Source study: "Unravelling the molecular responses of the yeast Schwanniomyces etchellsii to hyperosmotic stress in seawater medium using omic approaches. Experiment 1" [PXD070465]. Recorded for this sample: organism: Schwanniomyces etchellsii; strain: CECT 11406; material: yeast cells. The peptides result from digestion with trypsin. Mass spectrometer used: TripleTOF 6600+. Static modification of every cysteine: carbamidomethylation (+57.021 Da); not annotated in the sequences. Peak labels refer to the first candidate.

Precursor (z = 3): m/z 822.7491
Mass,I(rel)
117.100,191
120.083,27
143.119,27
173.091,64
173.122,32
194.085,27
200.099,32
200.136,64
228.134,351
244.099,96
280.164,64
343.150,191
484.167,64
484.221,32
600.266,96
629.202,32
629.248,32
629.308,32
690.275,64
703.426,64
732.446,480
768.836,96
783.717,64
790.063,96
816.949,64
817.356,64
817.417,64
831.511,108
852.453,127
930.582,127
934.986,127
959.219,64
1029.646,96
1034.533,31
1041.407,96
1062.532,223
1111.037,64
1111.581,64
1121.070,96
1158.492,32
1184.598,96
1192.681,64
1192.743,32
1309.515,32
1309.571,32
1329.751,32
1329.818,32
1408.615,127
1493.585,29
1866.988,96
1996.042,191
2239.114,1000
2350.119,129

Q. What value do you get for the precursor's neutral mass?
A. 2465.225 Da, the result of (m/z minus 1.00728) times 3.

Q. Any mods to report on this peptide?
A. No, nothing to report.

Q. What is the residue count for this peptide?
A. It contains 22 residues.

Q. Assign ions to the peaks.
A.
  732.446 y6
  831.511 y7
  930.582 y8
  1029.646 y9
  1329.751 y11
  816.949 y14^2+
  852.453 y15^2+
  1866.988 y16
  1996.042 y17
  1062.532 y19^2+
  2239.114 y20
  228.134 b2
  600.266 b6
  768.836 b14^2+
  1111.037 y20-18^2+
  2350.119 y21-17
  629.248 b12-17^2+
  200.136 a2
  173.091 AT internal
  120.083 F immonium

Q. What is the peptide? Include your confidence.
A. VQDGAEYATSDHYVVVPLLFSR - 0.99

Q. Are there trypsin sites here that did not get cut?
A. Zero.

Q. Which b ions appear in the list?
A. b2, b6 and b14.